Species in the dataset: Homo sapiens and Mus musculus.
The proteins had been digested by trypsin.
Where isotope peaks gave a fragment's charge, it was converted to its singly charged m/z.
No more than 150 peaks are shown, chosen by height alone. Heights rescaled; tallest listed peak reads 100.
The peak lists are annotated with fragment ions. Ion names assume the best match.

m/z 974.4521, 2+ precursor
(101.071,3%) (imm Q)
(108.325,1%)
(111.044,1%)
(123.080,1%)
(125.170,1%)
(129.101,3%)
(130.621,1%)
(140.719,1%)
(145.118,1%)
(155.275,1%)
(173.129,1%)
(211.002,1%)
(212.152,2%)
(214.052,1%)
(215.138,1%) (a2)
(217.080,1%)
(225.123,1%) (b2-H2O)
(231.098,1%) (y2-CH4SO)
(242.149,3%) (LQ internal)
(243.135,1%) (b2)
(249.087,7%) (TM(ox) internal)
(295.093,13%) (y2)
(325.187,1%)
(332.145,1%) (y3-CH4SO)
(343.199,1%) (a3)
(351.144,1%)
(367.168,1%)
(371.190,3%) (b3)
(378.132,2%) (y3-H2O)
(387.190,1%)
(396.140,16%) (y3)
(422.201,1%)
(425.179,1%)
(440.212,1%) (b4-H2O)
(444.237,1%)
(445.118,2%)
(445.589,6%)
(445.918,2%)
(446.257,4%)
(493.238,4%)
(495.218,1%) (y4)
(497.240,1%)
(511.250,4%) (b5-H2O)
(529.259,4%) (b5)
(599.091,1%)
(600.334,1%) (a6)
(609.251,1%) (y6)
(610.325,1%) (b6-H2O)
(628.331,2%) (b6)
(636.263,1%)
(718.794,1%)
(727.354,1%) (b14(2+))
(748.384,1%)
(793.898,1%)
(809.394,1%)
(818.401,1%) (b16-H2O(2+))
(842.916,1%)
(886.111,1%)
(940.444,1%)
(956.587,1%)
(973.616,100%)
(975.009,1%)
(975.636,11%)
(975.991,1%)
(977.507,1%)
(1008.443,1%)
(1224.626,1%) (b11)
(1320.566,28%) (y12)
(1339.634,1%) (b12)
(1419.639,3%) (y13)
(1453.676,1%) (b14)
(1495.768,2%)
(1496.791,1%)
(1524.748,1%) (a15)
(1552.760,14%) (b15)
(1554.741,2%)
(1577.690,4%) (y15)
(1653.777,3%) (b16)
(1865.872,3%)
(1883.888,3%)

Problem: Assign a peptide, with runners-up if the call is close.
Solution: ELQSAVPRDVEDGGVTM(ox)E (prob. 99%)

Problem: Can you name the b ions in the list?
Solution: b2, b3, b5, b6, b11, b12, b14, b15 and b16.

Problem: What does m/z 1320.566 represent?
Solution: m/z 1320.566 represents y12, namely the last 12 residues (PRDVEDGGVTME), charge 1+.